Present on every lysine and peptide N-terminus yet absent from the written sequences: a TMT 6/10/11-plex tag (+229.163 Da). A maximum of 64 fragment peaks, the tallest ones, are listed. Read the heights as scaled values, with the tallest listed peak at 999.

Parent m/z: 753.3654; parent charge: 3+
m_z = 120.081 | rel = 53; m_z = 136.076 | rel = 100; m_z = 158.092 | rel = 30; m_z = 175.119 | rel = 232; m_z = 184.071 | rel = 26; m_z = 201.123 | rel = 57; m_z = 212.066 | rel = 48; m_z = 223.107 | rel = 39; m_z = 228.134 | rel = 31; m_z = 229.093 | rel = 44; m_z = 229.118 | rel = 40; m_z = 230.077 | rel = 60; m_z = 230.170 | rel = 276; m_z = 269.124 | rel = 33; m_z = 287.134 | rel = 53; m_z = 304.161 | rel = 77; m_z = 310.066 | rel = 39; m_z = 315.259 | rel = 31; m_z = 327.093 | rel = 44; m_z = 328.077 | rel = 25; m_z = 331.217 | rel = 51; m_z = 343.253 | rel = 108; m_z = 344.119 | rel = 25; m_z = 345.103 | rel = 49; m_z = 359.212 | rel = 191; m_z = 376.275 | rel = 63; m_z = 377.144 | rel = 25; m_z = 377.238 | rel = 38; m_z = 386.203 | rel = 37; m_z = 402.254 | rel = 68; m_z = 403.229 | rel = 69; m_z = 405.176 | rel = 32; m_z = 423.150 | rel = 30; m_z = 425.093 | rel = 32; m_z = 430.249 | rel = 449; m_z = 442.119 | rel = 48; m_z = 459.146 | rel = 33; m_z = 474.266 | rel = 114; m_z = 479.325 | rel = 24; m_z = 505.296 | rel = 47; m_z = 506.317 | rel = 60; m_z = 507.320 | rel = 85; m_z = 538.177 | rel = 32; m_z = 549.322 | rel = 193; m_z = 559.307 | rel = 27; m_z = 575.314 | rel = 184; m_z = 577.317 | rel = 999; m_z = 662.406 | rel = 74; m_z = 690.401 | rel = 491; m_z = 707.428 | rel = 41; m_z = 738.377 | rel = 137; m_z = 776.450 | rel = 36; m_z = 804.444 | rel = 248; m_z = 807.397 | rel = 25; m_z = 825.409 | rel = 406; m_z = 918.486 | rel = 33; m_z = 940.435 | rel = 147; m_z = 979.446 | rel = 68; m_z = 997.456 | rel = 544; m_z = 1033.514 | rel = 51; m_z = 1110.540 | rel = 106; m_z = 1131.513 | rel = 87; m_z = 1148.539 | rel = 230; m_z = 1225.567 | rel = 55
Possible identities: {"EAFLNNDDLGDSYTAVER": "99%"}
Mods: only the fixed ones; Monoisotopic mass: 2257.0702 Da; Mass error: +1.9 ppm; Intensity explained: 87%; Bond coverage: 17 of 17; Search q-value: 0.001; Protein: Karst, isoform E (kst, A8JNJ6); Protein positions: 2745-2762; Precursor neutral mass: 2257.074 Da; Residues the ladder does not order: none
Assigned peaks: 577.317 [b3], 997.456 [y9], 690.401 [b4], 430.249 [b2], 825.409 [y7], 230.170 [intact tag], 804.444 [b5], 175.119 [y1], 1148.539 [b8], 549.322 [a3], 359.212 [b1], 575.314 [y5], 940.435 [y8], 738.377 [y6], 474.266 [y4], 1110.540 [y10], 136.076 [immonium Y], 1131.513 [b8-NH3], 304.161 [y2], 662.406 [a4], 403.229 [y3], 979.446 [y9-H2O], 402.254 [a2], 230.077 [ND internal], 201.123 [DL-CO internal], 1225.567 [y11], 120.081 [immonium F], 287.134 [y2-NH3], 1033.514 [b7], 331.217 [a1], 345.103 [NDD internal], 229.093 [NN internal], 229.118 [DL internal], 386.203 [y3-NH3], 776.450 [a5], 918.486 [b6], 459.146 [NNDD internal], 228.134 [LN internal], 158.092 [y1-NH3], 423.150 [GDSY internal], 559.307 [b3-H2O], 807.397 [y7-H2O], 344.119 [NND internal]

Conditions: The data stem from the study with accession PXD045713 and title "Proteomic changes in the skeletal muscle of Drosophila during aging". Sample source (organism): Drosophila melanogaster. Experimental condition: run type: fraction series; strain: w1118; material: thorax (skeletal muscle), male; mixed conditions: age 1 week and 8 weeks; fraction: 2. Cleaved with trypsin. Note that the data were acquired on Orbitrap Fusion with HCD fragmentation.